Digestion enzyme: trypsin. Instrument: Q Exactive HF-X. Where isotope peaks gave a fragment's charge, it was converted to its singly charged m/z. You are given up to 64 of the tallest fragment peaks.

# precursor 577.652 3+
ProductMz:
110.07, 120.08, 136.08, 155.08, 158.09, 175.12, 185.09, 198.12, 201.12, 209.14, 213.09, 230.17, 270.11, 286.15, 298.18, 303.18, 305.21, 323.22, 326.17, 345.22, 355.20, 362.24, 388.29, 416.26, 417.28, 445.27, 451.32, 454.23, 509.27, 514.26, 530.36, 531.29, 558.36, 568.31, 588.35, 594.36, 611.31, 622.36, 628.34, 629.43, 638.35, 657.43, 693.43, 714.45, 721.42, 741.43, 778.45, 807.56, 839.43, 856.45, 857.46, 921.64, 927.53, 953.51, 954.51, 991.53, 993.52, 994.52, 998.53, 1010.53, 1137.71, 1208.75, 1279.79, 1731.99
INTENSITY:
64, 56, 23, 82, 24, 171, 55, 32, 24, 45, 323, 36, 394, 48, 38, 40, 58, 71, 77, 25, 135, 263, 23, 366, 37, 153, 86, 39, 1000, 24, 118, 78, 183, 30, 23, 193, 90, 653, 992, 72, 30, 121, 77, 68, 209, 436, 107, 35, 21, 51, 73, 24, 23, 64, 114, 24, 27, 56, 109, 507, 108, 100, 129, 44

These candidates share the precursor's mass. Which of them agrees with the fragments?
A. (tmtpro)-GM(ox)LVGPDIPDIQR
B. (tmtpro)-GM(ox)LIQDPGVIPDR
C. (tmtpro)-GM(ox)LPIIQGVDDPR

The peptide is (tmtpro)-GM(ox)LVGPDIPDIQR (A). Matching the b and y ions to the spectrum gives 14 for A, 4 for B and 4 for C.

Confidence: 99%
Identified fragments: 175.12 is y1; 303.18 is y2; 416.26 is y3; 531.29 is y4; 628.34 is y5; 741.43 is y6; 856.45 is y7; 953.51 is y8; 1010.53 is y9; 362.24 is b1; 509.27 is b2; 622.36 is b3; 721.42 is b4; 778.45 is b5; 158.09 is y1-NH3; 286.15 is y2-NH3; 514.26 is y4-NH3; 611.31 is y5-NH3; 839.43 is y7-NH3; 445.27 is b2-CH4SO; 558.36 is b3-CH4SO; 657.43 is b4-CH4SO; 714.45 is b5-CH4SO; 594.36 is a3; 693.43 is a4; 155.08 is int GP; 185.09 is int PD-CO; 213.09 is int PD; 270.11 is int GPD; 326.17 is int PDI; 454.23 is int PDIQ; 305.21 is intact tag